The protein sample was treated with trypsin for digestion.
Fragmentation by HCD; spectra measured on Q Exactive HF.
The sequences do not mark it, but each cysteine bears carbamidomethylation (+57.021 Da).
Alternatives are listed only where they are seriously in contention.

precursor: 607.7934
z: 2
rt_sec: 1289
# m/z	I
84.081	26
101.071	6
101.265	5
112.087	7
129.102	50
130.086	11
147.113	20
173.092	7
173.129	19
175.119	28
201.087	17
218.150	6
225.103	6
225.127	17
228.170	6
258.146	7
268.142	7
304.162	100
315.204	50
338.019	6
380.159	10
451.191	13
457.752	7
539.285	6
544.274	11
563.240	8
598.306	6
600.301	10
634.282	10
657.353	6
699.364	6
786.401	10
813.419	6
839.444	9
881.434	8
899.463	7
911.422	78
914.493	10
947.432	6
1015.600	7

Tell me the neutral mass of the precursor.
M = (m/z − 1.00728) × 2 = 1213.572 Da.

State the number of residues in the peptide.
The peptide has 11 residues.

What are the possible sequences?
[Gln->pyro-Glu]-QREALASGDER
Probability correct: 99%
Runners-up: none in contention

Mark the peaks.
{"304.162": "y2", "911.422": "b9", "175.119": "y1", "451.191": "b4-NH3", "380.159": "b3-NH3", "634.282": "y6", "563.240": "y5", "112.087": "immonium R-NH3", "268.142": "b2", "947.432": "y9", "101.071": "immonium Q"}
Looks chimeric with: EAVKELGGDPAK [z=2] - y1 147.113, b2 201.087, y2 218.150, y3 315.204, y6 544.274, y7 657.353, y8 786.401, y9 914.493